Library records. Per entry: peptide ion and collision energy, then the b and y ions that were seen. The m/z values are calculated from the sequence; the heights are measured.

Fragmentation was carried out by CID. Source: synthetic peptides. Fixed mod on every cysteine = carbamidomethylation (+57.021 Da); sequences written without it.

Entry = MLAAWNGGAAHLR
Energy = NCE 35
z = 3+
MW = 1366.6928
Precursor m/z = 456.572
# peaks
175.119 : 1 y1
213.135 : 1 y3++
245.132 : 9 b2
248.653 : 1 y4++
284.172 : 1 y5++
288.203 : 1 y2
312.682 : 1 y6++
316.169 : 3 b3
341.193 : 1 y7++
387.206 : 2 b4
398.215 : 2 y8++
425.262 : 1 y3
491.254 : 10 y9++
496.299 : 1 y4
526.773 : 8 y10++
540.756 : 1 b11++
562.291 : 100 y11++
567.336 : 1 y5
573.285 : 1 b5
597.298 : 1 b12++
618.833 : 9 y12++
624.358 : 1 y6
681.379 : 1 y7
687.328 : 1 b6
744.350 : 1 b7
795.422 : 1 y8
801.371 : 1 b8
872.408 : 1 b9
943.445 : 1 b10
981.501 : 1 y9
1052.538 : 1 y10

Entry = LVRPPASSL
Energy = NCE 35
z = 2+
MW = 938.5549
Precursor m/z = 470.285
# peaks
132.102 : 1 y1
213.160 : 28 b2
219.134 : 30 y2
282.187 : 1 b5++
306.166 : 12 y3
317.705 : 2 b6++
361.221 : 8 b7++
364.208 : 2 y7++
369.261 : 88 b3
377.203 : 1 y4
404.737 : 100 b8++
413.743 : 10 y8++
466.314 : 1 b4
563.366 : 1 b5
571.309 : 77 y6
634.404 : 39 b6
721.436 : 64 b7
727.410 : 74 y7
808.468 : 42 b8
826.478 : 7 y8

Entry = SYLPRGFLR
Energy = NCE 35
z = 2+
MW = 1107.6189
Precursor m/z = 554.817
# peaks
175.119 : 35 y1
251.103 : 85 b2
288.203 : 3 y2
324.701 : 1 y5++
373.227 : 38 y6++
411.219 : 1 b7++
429.769 : 23 y7++
435.271 : 5 y3
461.239 : 1 b4
467.761 : 1 b8++
492.293 : 47 y4
511.301 : 5 y8++
617.341 : 18 b5
648.394 : 1 y5
674.362 : 2 b6
745.447 : 27 y6
821.430 : 14 b7
858.531 : 3 y7
934.515 : 100 b8

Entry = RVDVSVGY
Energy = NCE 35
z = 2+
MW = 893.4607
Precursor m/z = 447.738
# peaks
182.081 : 27 y1
239.103 : 56 y2
256.177 : 1 b2
279.156 : 1 b5++
328.690 : 1 b6++
338.171 : 13 y3
357.201 : 7 b7++
371.204 : 1 b3
425.203 : 11 y4
470.272 : 9 b4
524.271 : 1 y5
557.304 : 18 b5
639.298 : 1 y6
656.373 : 100 b6
713.394 : 54 b7
738.367 : 1 y7

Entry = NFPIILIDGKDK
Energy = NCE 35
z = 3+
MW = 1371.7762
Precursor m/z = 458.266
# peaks
147.113 : 1 y1
195.621 : 1 y3++
224.132 : 1 y4++
262.119 : 11 b2
262.140 : 11 y2
281.645 : 1 y5++
338.187 : 1 y6++
359.171 : 1 b3
390.235 : 1 y3
394.729 : 1 y7++
447.256 : 50 y4
451.271 : 2 y8++
472.255 : 1 b4
507.813 : 5 y9++
556.329 : 100 b10++
556.340 : 100 y10++
562.283 : 2 y5
585.340 : 1 b5
613.843 : 1 b11++
629.874 : 5 y11++
675.367 : 1 y6
698.424 : 1 b6
788.451 : 1 y7
811.508 : 1 b7
901.535 : 1 y8
926.535 : 1 b8
983.556 : 1 b9

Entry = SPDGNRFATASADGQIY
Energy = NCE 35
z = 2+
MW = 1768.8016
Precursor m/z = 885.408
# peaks
295.165 : 6 y2
300.119 : 2 b3
357.140 : 1 b4
423.199 : 3 b8++
423.224 : 3 y3
471.183 : 2 b5
480.245 : 4 y4
509.241 : 2 b10++
552.757 : 1 b11++
588.276 : 1 b12++
595.272 : 4 y5
627.284 : 15 b6
645.789 : 13 b13++
650.320 : 2 y12++
666.309 : 7 y6
674.300 : 5 b14++
707.341 : 4 y13++
738.329 : 75 b15++
753.341 : 20 y7
774.353 : 16 b7
793.366 : 2 y15++
794.871 : 100 b16++
824.378 : 11 y8
845.390 : 48 b8
925.426 : 14 y9
946.438 : 31 b9
996.463 : 5 y10
1017.475 : 69 b10
1104.507 : 26 b11
1143.532 : 6 y11
1175.544 : 34 b12
1290.571 : 37 b13
1299.633 : 3 y12
1347.592 : 9 b14
1413.676 : 1 y13
1470.697 : 4 y14
1475.651 : 16 b15
1585.724 : 1 y15
1588.735 : 1 b16

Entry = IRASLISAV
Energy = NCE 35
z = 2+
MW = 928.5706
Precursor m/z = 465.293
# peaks
189.123 : 11 y2
270.192 : 3 b2
271.176 : 1 b5++
276.155 : 29 y3
327.719 : 2 b6++
341.230 : 9 b3
371.235 : 7 b7++
389.239 : 15 y4
406.753 : 100 b8++
408.751 : 1 y8++
428.262 : 3 b4
502.324 : 1 y5
541.346 : 11 b5
589.356 : 1 y6
654.430 : 75 b6
660.393 : 3 y7
741.462 : 30 b7
812.499 : 47 b8
816.494 : 1 y8

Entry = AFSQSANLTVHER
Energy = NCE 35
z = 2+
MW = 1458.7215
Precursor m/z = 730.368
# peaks
219.113 : 2 b2
304.162 : 14 y2
306.145 : 4 b3
377.714 : 1 y6++
434.203 : 3 b4
434.735 : 3 y7++
441.220 : 78 y3
470.254 : 2 y8++
513.770 : 5 y9++
521.235 : 7 b5
540.289 : 39 y4
577.799 : 17 y10++
592.273 : 6 b6
621.315 : 100 y11++
641.337 : 78 y5
643.312 : 3 b12++
694.849 : 12 y12++
706.315 : 5 b7
754.421 : 32 y6
819.400 : 16 b8
868.464 : 60 y7
920.447 : 7 b9
939.501 : 48 y8
1019.516 : 9 b10
1026.533 : 68 y9
1154.591 : 8 y10
1156.575 : 23 b11
1241.623 : 13 y11
1285.617 : 16 b12

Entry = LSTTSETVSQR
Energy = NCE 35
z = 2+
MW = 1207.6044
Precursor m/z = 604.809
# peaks
175.119 : 3 y1
201.123 : 6 b2
302.171 : 1 b3
303.178 : 13 y2
360.188 : 1 y6++
390.210 : 100 y3
403.219 : 6 b4
454.228 : 13 y8++
489.278 : 32 y4
490.251 : 11 b5
504.751 : 51 y9++
548.267 : 8 y10++
590.326 : 56 y5
619.293 : 7 b6
719.368 : 47 y6
720.341 : 21 b7
806.400 : 65 y7
819.409 : 18 b8
906.441 : 3 b9
907.448 : 34 y8
1008.496 : 27 y9
1034.500 : 5 b10
1095.528 : 4 y10